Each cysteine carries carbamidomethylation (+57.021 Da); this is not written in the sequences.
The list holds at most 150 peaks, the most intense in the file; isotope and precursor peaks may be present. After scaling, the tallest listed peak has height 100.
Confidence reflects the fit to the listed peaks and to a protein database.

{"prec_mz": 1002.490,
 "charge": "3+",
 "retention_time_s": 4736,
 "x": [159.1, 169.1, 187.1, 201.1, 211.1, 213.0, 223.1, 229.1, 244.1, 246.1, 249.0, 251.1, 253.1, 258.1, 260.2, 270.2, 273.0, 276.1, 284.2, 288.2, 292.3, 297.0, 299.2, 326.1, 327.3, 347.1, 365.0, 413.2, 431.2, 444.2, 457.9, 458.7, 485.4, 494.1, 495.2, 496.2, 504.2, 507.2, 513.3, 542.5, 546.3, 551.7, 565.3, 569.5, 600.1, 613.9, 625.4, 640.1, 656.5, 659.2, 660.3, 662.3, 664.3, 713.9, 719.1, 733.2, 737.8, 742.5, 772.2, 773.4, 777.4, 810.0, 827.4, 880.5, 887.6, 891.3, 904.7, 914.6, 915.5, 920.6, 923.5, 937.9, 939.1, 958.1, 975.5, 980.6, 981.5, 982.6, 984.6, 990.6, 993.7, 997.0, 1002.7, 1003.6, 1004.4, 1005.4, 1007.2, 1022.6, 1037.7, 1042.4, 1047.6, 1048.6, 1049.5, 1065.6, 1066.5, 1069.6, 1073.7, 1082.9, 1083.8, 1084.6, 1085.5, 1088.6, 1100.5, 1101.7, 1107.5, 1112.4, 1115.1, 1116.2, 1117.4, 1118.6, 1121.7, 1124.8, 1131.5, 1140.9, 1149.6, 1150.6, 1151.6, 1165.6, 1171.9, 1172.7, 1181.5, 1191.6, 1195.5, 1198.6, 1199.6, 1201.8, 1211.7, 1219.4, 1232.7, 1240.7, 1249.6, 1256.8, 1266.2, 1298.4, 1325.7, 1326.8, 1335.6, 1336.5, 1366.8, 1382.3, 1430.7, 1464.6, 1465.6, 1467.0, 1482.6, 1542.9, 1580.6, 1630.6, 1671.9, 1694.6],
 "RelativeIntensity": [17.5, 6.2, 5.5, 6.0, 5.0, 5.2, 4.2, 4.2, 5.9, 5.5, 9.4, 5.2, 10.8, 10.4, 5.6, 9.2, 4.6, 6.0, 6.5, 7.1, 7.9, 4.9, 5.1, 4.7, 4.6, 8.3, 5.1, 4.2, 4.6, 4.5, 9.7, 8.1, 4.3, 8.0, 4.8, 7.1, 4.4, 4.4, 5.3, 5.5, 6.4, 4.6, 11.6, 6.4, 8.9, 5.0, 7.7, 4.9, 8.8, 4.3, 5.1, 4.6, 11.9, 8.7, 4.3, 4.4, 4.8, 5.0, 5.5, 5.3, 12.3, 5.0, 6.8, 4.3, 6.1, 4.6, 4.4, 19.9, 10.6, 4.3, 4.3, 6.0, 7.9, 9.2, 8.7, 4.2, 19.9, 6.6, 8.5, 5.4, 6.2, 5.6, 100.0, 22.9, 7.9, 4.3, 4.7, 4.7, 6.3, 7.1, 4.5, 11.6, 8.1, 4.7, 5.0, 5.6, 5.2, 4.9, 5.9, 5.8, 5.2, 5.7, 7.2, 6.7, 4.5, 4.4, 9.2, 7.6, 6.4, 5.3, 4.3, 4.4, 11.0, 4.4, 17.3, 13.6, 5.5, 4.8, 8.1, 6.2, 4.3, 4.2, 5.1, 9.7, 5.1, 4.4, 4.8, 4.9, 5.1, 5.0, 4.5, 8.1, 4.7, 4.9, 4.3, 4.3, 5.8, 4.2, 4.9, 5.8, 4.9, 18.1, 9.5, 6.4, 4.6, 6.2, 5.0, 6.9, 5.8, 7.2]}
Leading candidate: LRPEEM[+15.9949]FETWEDDLNGIHIVAFAEK [0.90]
Matched intensity: 29%
Backbone bonds with an ion: 18 of 24
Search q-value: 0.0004
Protein: Calsequestrin-2 (CASQ2, O14958)
Location: 252-276
Organism: Homo sapiens
Neutral mass: 3004.448 Da
Residues whose order the peaks leave open: L1-R2, P3-E4, M6-E8, G16-I17, E24-K25
Fragment assignments:
159.1  immonium W
270.2  b2
276.1  y2
347.1  y3
457.9  y8 2+
494.1  y4
496.2  b4
565.3  y5
625.4  b5
656.5  y12 2+
664.3  y6
713.9  y13 2+
777.4  y7
914.6  y8
915.5  y8 M+1
1048.6  b8
1049.5  b8 M+1
1084.6  y10
1115.1  b18 2+
1131.5  b9-H2O
1149.6  b9
1150.6  b9 M+1
1171.9  b19 2+
1191.6  y20 2+
1198.6  y11
1199.6  y11 M+1
1256.8  b21 2+
1335.6  b10
1336.5  b10 M+1
1464.6  b11
1465.6  b11 M+1
1694.6  b13

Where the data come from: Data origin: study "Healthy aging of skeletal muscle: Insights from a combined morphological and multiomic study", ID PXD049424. Organism of origin: Homo sapiens. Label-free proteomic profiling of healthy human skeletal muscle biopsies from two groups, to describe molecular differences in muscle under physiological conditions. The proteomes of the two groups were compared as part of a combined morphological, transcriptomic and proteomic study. Sample details: material: skeletal muscle biopsy; clinical group: healthy (no neuromuscular disorder); extract: whole tissue protein lysate, tryptic digest. The proteins had been digested by trypsin. Instrument: Orbitrap Fusion Lumos, HCD. MS2 resolution: low (0.5 m/z tolerance).